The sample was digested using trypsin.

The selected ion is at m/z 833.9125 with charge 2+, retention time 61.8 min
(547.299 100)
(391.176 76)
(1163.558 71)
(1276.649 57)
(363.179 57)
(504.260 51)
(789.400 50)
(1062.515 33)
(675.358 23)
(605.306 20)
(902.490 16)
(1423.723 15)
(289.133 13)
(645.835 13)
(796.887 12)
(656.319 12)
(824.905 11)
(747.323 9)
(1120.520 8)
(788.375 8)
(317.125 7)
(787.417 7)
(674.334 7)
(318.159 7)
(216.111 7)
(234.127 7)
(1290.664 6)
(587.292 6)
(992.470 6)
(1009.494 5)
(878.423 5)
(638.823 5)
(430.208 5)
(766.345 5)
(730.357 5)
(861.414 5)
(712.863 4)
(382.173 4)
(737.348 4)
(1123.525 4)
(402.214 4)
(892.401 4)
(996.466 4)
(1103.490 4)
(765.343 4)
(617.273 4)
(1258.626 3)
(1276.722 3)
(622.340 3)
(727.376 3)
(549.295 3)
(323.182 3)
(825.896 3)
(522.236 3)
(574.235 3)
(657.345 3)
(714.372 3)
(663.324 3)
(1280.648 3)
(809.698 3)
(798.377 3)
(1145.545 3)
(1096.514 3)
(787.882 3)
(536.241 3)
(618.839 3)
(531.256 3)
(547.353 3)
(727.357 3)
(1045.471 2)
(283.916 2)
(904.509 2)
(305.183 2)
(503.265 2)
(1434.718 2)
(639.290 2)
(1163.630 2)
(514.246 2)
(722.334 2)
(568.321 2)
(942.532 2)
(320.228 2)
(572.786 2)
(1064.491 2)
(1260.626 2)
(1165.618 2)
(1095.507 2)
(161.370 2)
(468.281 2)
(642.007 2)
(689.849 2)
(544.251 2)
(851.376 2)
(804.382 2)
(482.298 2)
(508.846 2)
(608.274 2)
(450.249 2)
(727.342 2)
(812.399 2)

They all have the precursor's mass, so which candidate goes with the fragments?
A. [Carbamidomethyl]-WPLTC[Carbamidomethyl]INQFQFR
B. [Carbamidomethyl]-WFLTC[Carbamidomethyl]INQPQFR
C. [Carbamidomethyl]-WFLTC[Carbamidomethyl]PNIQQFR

Answer: B ([Carbamidomethyl]-WFLTC[Carbamidomethyl]INQPQFR).

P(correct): 90%
Marked peaks:
ion	m/z
y4	547.299
b2	391.176
y9	1163.558
y10	1276.649
a2	363.179
b3	504.260
y6	789.400
y8	1062.515
y5	675.358
b4	605.306
y7	902.490
y11	1423.723
precursor-H2O^2+	824.905
b5-H2O	747.323
b8	1120.520
a1	216.111
b4-H2O	587.292
b7	992.470
b6	878.423
y10^2+	638.823
a5	737.348
b8-NH3	1103.490
b5	765.343
y10-H2O	1258.626
internal-FLTC[Carbamidomethyl]	522.236
y9-H2O	1145.545
y8-NH3	1045.471
y3	450.249